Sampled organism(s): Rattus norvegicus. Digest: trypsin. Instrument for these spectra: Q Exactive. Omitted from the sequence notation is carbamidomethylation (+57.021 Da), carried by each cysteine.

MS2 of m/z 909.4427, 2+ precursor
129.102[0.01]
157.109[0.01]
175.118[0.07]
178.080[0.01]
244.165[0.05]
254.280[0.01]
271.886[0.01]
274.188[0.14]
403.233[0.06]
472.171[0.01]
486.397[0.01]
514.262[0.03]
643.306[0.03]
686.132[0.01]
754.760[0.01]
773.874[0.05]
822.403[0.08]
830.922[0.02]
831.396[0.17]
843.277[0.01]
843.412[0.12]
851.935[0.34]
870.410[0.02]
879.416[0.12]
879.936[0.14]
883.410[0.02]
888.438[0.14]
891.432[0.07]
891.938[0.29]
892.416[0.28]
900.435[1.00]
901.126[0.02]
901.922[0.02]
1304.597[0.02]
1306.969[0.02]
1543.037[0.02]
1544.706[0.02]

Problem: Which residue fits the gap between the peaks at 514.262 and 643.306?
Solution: The gap is 129.044, which matches glutamate (E), residue mass 129.043.

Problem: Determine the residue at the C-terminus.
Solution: It is arginine (R).

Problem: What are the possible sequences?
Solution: DRLEEVREQMEEVR (confidence 0.99)

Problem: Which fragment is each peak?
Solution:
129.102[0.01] [?]
157.109[0.01] [y(1)-H2O]
175.118[0.07] [y(1)]
178.080[0.01] [?]
244.165[0.05] [?]
254.280[0.01] [?]
271.886[0.01] [?]
274.188[0.14] [y(2)]
403.233[0.06] [y(3)]
472.171[0.01] [?]
486.397[0.01] [?]
514.262[0.03] [b(4)]
643.306[0.03] [b(5)]
686.132[0.01] [?]
754.760[0.01] [?]
773.874[0.05] [y(12)++]
822.403[0.08] [b(13)++]
830.922[0.02] [?]
831.396[0.17] [?]
843.277[0.01] [?]
843.412[0.12] [y(13)-NH3++]
851.935[0.34] [y(13)++]
870.410[0.02] [?]
879.416[0.12] [?]
879.936[0.14] [?]
883.410[0.02] [?]
888.438[0.14] [?]
891.432[0.07] [?]
891.938[0.29] [?]
892.416[0.28] [?]
900.435[1.00] [p-H2O++]
901.126[0.02] [?]
901.922[0.02] [?]
1304.597[0.02] [?]
1306.969[0.02] [?]
1543.037[0.02] [?]
1544.706[0.02] [b(12)]

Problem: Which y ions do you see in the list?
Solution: y1, y2, y3, y12 and y13.

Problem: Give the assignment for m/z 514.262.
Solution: What appears at m/z 514.262 is b(4), namely the first 4 residues (DRLE), charge 1+.